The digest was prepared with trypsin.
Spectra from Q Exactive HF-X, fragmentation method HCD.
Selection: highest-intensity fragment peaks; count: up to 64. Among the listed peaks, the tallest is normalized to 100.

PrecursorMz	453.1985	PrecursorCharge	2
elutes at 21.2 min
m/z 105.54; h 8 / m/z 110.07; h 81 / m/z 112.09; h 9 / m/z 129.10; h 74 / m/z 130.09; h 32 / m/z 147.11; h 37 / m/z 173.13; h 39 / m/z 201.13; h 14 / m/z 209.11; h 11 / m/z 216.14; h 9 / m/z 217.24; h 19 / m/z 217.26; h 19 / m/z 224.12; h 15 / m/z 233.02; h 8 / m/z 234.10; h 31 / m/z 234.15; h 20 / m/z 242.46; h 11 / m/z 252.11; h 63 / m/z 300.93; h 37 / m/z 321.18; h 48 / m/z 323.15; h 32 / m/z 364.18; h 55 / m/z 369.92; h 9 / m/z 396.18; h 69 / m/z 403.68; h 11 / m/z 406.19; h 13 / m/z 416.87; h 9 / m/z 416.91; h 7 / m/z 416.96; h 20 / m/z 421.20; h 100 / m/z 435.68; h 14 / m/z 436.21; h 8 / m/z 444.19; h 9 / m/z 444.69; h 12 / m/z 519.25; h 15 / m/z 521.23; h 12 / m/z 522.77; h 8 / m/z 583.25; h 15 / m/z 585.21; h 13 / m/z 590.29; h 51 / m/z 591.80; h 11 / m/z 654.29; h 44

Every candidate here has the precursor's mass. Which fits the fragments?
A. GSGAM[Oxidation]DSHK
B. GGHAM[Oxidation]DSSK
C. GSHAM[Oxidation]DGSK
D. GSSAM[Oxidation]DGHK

The answer is GGHAM[Oxidation]DSSK, option B. Matched ions (b and y): 1 for A, 10 for B, 3 for C and 1 for D.

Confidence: 99%
Marked peaks: 421.20 [precursor-CH4SO^2] | 110.07 [immonium H] | 129.10 [y1-H2O] | 396.18 [y7^2] | 252.11 [b3] | 364.18 [y7-CH4SO^2] | 590.29 [y6-CH4SO] | 321.18 [y3] | 654.29 [y6] | 147.11 [y1] | 323.15 [b4] | 130.09 [y1-NH3] | 234.10 [b3-H2O] | 234.15 [y2] | 583.25 [y5] | 224.12 [a3] | 519.25 [y5-CH4SO] | 406.19 [b5-CH4SO] | 585.21 [b6] | 209.11 [internal HA] | 216.14 [y2-H2O] | 444.19 [precursor-H2O^2] | 436.21 [y4]